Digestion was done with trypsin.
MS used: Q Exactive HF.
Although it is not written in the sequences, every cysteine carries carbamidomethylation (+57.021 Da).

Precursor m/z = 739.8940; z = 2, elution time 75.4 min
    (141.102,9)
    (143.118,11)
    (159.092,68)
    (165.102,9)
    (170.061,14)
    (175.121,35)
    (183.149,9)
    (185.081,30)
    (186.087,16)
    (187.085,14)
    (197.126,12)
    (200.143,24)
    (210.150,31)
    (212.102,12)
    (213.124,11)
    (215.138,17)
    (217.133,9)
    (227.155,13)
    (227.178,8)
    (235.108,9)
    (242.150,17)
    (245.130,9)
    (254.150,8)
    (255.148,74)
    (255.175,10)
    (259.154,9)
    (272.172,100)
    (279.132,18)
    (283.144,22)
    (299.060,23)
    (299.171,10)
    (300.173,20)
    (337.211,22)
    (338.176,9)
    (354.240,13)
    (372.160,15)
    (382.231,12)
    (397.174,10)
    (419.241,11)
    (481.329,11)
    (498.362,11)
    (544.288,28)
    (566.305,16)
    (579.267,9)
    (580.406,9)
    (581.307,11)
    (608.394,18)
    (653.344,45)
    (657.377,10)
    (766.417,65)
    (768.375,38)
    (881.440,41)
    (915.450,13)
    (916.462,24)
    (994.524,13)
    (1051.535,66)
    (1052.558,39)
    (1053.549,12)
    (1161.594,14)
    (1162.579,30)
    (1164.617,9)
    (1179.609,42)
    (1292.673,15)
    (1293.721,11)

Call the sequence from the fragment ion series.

At charge 2+, a precursor m/z of 739.8940 gives a neutral mass of 1477.773 Da.

Take water plus a proton (19.018) as the start and read the y series from the C-terminus:
y1 175.121: +156.103 = R
y2 272.172: +97.051 = P
y3 419.241: +147.069 = F
y4 566.305: +147.064 = F
y5 653.344: +87.039 = S
y6 766.417: +113.073 = L/I
y7 881.440: +115.023 = D
y8 994.524: +113.084 = L/I
y10 1179.609: +185.085 = a gap that fits A + N, or G + Q (order open)
From: last y ion; to: whole peptide (MH+); difference: 299.17 = a gap that fits L/I + W (order open)

Reading, N- to C-terminus: [299.17][185.085]LDLSFFPR (unresolved stretches are given as masses). I and L are not distinguished.

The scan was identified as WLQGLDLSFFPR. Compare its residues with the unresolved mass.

299.17: WL, 299.163 by calculation
185.085: QG, 185.080 by calculation
Total: 1477.772 Da calculated, 1477.773 Da from the precursor.

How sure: 99%
Interpreted peaks: 272.172 y2, 255.148 y2-NH3, 159.092 W immonium, 766.417 y6, 653.344 y5, 1179.609 y10, 881.440 y7, 175.121 y1, 1162.579 y10-NH3, 300.173 b2, 242.150 internal LQ, 186.087 internal QG, 566.305 y4, 1161.594 y10-H2O, 994.524 y8, 419.241 y3, 581.307 b5-NH3, 299.171 internal LQG, 245.130 internal FP, 217.133 internal FP-CO, 235.108 internal SF